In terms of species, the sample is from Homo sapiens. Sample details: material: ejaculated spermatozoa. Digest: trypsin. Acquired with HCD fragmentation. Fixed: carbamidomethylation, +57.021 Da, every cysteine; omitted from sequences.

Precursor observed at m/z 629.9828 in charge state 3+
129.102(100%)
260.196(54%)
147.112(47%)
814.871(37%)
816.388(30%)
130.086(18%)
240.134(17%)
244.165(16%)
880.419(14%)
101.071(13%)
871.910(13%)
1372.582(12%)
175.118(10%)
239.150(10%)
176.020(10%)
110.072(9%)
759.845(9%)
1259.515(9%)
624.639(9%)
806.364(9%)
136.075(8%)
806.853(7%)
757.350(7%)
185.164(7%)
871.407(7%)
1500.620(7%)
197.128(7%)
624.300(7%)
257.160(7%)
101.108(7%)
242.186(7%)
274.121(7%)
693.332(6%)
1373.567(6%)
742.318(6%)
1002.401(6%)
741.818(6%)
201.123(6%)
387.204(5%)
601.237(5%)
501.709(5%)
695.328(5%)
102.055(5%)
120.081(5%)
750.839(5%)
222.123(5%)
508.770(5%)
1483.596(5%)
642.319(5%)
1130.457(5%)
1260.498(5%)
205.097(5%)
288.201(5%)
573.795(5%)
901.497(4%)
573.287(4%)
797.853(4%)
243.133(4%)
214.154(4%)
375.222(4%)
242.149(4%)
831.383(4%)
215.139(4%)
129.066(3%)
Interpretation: KQIEEDEDREIQDIK (99%)
Modified residues: none | Mass error: +2.3 ppm | Cleavages seen: 11 of 14 | Protein: Cilia- and flagella-associated protein 57 (CFAP57, Q96MR6) | Position in protein: 861-875 | Taxon: Homo sapiens | Measured neutral mass: 1886.927 Da
Ion assignments: y(1) (147.112); y(2) (260.196); y(3) (375.222); y(7) (901.497); y(8)++ (508.770); y(9)++ (573.287); y(11)++ (695.328); y(12)++ (759.845); y(13)++ (816.388); y(14)++ (880.419); b(2) (257.160); b(11)++ (693.332); b(12)++ (757.350); b(13)++ (814.871); b(14)++ (871.407); y(1)-H2O (129.102); y(1)-NH3 (130.086); y(2)-H2O (242.186); y(12)-H2O++ (750.839); y(14)-NH3++ (871.910); b(2)-H2O (239.150); b(2)-NH3 (240.134); b(2)-H2O++ (120.081); b(13)-NH3++ (806.364); a(1) (101.108); prec-NH3+++ (624.300); int QI-CO (214.154); int IE-CO (215.139); int QI (242.149); int IE (243.133); Imm-Q (101.071); Imm-E (102.055); prec-NH3+++ isotope (624.639)